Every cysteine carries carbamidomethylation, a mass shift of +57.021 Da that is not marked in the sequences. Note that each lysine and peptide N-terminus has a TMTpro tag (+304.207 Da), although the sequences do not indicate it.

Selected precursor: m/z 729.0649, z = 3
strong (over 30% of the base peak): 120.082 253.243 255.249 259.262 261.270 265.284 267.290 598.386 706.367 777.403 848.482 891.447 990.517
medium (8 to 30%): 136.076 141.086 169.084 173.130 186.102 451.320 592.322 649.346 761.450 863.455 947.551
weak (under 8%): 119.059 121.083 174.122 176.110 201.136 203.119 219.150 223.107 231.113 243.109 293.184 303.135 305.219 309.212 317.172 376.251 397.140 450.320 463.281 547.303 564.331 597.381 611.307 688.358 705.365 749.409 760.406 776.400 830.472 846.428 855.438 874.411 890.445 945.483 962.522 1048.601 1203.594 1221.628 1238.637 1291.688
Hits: {"ASEGGANVFTVSYFK": 0.99}
Mods: only the fixed ones
Elemental formula: C88[13C]14H155N19[15N]4O29
Monoisotopic mass: 2184.1712 Da
Error: +0.8 ppm
Matched intensity: 46%
Backbone bonds with an ion: 14 of 14
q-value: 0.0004
Peaks accounted for:
891.45  b7
777.40  b6
120.08  F immonium
706.37  b5
990.52  b8
598.39  y2
848.48  y4
136.08  Y immonium
761.45  y3
451.32  y1
649.35  b4
592.32  b3
947.55  y5
863.46  a7
1048.60  y6
749.41  a6
962.52  a8
1238.64  b10
376.25  b1
688.36  b5-H2O
463.28  b2
830.47  y4-H2O
874.41  b7-NH3
760.41  y11-NH3++
564.33  a3
243.11  int(GAN)

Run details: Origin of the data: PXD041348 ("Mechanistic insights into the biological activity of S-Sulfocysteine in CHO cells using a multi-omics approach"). In terms of species, the sample is from Cricetulus griseus. Cell pellets lysed in RIPA, reduced/alkylated, on-bead trypsin digestion (KingFisher), TMTpro 16plex labeling, mixed, high-pH reversed-phase fractionation; nanoLC on Aurora C18 column with timsTOF Pro in DDA-PASEF positive mode. Sample details: run type: fraction series; strain: CHO-K1 GS; material: cells; extract: tryptic peptides, high pH reversed-phase fraction; fraction: fraction 4. The peptides come from proteins digested with trypsin. Run on timsTOF Pro.